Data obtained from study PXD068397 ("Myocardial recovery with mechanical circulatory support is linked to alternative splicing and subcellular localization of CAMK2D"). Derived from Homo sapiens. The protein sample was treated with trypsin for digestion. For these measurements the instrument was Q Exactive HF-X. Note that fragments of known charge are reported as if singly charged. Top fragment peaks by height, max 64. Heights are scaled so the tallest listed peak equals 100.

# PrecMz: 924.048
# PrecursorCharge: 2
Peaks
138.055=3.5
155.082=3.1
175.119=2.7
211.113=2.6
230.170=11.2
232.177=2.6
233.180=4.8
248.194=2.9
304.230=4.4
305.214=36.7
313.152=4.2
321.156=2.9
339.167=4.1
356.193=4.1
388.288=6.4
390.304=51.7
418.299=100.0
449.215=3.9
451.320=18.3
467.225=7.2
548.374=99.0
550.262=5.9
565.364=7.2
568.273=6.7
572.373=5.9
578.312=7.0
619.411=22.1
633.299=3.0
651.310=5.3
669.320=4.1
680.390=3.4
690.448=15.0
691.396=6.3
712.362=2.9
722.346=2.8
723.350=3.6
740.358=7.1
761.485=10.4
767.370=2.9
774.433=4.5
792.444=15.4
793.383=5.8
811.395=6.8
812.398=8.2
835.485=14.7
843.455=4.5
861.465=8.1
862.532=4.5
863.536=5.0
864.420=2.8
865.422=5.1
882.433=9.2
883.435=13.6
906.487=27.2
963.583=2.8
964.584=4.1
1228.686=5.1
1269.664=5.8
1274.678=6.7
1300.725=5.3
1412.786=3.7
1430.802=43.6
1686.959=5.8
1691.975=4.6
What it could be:
* (+304.21)-IPGPSQTTAAAPK(+304.21) [firm, 99%]
Elemental formula: C70[13C]14H141N17[15N]4O24
Monoisotopic mass: 1846.0809 Da
Explained intensity: 55%
Bond coverage: 9 of 12
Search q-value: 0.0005
Organism: Homo sapiens
Labelled peaks: 155.082 internal-PG, 305.214 tag ion, 313.152 internal-PSQ, 339.167 internal-PGPS, 390.304 a1, 418.299 b1, 451.320 y1, 467.225 internal-PGPSQ, 548.374 y2, 568.273 internal-PGPSQT, 572.373 b3, 619.411 y3, 690.448 y4, 761.485 y5, 862.532 y6, 963.583 y7, 1228.686 b10